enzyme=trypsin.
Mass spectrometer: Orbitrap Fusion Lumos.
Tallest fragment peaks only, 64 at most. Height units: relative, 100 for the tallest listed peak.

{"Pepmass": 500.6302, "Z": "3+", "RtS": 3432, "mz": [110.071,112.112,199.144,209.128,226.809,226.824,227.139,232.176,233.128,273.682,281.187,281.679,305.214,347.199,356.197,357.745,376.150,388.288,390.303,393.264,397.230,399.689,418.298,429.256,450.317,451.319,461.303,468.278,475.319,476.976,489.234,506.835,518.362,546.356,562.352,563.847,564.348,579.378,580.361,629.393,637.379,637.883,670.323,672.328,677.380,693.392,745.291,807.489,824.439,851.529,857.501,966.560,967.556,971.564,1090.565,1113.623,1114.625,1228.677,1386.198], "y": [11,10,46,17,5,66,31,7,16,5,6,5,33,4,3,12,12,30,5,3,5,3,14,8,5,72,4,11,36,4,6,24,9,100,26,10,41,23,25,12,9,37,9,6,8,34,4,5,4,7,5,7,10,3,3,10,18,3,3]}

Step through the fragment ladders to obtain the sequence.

For the precursor at m/z 500.6302 in charge state 3+, the neutral mass is 1498.869 Da.

Take water plus a proton (19.018) as the start and read the y series from the C-terminus:
y1 451.319: +432.301 = K(+304.21)
y2 579.378: +128.059 = Q
y4 807.489: +228.111 = tentatively D + L/I, or E + V, or M + P, order unknown
Final y -> MH+: 692.39 = a gap (residues unknown)

Starting from a proton (1.007), the b series reads from the N-terminus:
b1 418.298: +417.291 = L/I with the terminal +304.21
b2 475.319: +57.021 = G
b3 546.356: +71.037 = A
b4 693.392: +147.036 = M(+15.99)

Sequence with mass gaps: [TMTpro]-LGAM[Oxidation]<gap 228.111>QK[TMTpro]. Read L as L or I.

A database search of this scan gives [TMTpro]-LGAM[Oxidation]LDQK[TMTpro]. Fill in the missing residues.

LD weighs 228.111, for the gap of 228.111.
The peptide's calculated mass is 1498.867 Da.

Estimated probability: 99%
Annotated peaks: 281.679 y2-NH3^2, 305.214 tag ion, 376.150 int M[Oxidation]LD, 390.303 a1, 418.298 b1, 451.319 y1, 475.319 b2, 518.362 a3, 546.356 b3, 562.352 y2-NH3, 579.378 y2, 629.393 b4-CH4SO, 677.380 y3-NH3, 693.392 b4, 807.489 y4, 857.501 b6-CH4SO